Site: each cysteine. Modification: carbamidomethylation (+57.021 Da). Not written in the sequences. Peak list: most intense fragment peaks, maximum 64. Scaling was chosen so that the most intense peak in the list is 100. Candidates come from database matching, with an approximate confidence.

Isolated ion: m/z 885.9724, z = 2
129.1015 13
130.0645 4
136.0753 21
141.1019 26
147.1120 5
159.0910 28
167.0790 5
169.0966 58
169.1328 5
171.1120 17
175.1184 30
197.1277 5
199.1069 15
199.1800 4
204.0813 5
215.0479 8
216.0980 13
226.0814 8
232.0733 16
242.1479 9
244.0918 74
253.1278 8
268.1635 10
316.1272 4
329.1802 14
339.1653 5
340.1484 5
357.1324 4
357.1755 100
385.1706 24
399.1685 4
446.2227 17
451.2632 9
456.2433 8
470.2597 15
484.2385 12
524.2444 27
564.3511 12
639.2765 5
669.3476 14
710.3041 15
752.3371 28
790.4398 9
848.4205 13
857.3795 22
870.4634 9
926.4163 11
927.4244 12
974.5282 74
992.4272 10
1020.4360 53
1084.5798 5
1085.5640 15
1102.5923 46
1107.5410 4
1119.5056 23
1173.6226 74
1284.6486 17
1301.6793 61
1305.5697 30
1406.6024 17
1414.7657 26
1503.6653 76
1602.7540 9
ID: NELLQAQSPPELYLR - 0.99
Intensity explained: 49%
Cleavages seen: 10 of 14
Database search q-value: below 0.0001
Organism: Mus musculus
Observed mass: 1769.930 Da
Annotation: 175.1184 y1; 451.2632 y3; 564.3511 y4; 790.4398 y6; 974.5282 y8; 1102.5923 y9; 1173.6226 y10; 1301.6793 y11; 1414.7657 y12; 244.0918 b2; 357.1755 b3; 470.2597 b4; 870.4634 y7-17; 1084.5798 y9-18; 1085.5640 y9-17; 1284.6486 y11-17; 226.0814 b2-18; 339.1653 b3-18; 340.1484 b3-17; 216.0980 a2; 329.1802 a3; 242.1479 internal LQ; 136.0753 imm Y
Apparently also in the isolation window: APVPTGEVYFADSFDR, charge 2, m/z 885.92; its peaks: 169.0966 b2; 268.1635 b3; 524.2444 y4; 710.3041 y6; 857.3795 y7; 1020.4360 y8; 1119.5056 y9; 1305.5697 y11; 1503.6653 y13

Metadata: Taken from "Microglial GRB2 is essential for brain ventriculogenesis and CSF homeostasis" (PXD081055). Source organism: Mus musculus. Proteolysis was carried out with trypsin. Spectra were recorded on Q Exactive Plus using HCD fragmentation.